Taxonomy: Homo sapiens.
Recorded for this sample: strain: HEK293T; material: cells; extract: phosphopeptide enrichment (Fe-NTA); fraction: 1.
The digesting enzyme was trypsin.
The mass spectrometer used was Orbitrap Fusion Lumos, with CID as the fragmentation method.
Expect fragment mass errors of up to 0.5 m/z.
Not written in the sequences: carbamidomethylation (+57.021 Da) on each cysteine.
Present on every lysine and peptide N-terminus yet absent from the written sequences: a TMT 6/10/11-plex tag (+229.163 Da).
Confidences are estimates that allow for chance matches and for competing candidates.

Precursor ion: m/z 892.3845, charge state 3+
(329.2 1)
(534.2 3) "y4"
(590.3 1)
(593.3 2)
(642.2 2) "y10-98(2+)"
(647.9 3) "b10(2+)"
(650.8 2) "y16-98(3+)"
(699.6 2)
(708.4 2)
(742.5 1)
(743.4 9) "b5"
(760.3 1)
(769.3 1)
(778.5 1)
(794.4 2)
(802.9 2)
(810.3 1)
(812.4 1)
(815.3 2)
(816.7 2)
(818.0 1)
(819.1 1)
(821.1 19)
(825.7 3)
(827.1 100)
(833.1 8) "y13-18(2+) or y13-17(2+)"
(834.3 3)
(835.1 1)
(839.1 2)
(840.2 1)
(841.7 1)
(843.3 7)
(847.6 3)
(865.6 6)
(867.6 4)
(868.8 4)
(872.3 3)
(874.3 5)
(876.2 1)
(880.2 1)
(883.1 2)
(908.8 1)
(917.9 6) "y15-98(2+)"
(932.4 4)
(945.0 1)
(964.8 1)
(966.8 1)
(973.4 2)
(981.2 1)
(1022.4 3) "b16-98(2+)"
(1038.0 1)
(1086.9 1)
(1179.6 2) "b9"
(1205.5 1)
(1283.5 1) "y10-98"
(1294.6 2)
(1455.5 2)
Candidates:
1. EAVVDLHADDS[Phospho]RIS[Phospho]EDETER (probable)
Chemical formula: C100[13C]4H170N29[15N]O48P2
Precursor error: -1.8 ppm
Backbone bonds with an ion: 4 of 19
From protein: Apoptotic chromatin condensation inducer in the nucleus (ACIN1, Q9UKV3)
Location: 885-904
Observed mass: 2674.132 Da
Residues whose order the peaks leave open: E1-D5, L6-D9, S11-D16, E17-R20